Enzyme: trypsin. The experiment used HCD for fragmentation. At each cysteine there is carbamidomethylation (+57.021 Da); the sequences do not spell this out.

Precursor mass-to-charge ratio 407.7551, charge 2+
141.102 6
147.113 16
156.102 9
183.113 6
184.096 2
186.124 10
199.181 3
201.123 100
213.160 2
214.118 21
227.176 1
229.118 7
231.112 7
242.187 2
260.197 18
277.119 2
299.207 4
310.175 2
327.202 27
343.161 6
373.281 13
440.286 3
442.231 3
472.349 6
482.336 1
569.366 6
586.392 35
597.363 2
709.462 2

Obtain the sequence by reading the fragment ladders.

A precursor at m/z 407.7551 with charge 2+ means a neutral mass of 813.496 Da.

y series, read from the C-terminus, starting from water plus a proton (19.018):
y1 147.113: +128.095 = K
y2 260.197: +113.084 = L/I
y3 373.281: +113.084 = L/I
y4 472.349: +99.068 = V
y5 586.392: +114.043 = N
Remainder from the last y ion to MH+: 228.11 = a gap, perhaps D + L/I, or E + V, or M + P

b series, read from the N-terminus, starting from a proton (1.007):
b2 229.118: +228.111 = a gap, perhaps D + L/I, or E + V, or M + P
b3 343.161: +114.043 = N
b4 442.231: +99.070 = V
Delta (MH+ - H2O - last b): 354.26 = a gap, not read here

Partial sequence: <228.111>NVLLK. Leu and Ile weigh the same, so both are written L.

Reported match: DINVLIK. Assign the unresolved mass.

228.111 Da is DI, whose residues add up to 228.111.
Calculated mass 813.496 Da; observed 813.496 Da.

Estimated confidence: 0.99
Ion assignments: 201.123 a2, 586.392 y5, 327.202 INV internal, 214.118 NV internal, 260.197 y2, 147.113 y1, 373.281 y3, 186.124 NV-CO internal, 229.118 b2, 343.161 b3, 472.349 y4, 569.366 y5-NH3, 199.181 LI-CO internal, 440.286 INVL internal, 442.231 b4, 242.187 y2-H2O, 213.160 VL internal, 227.176 LI internal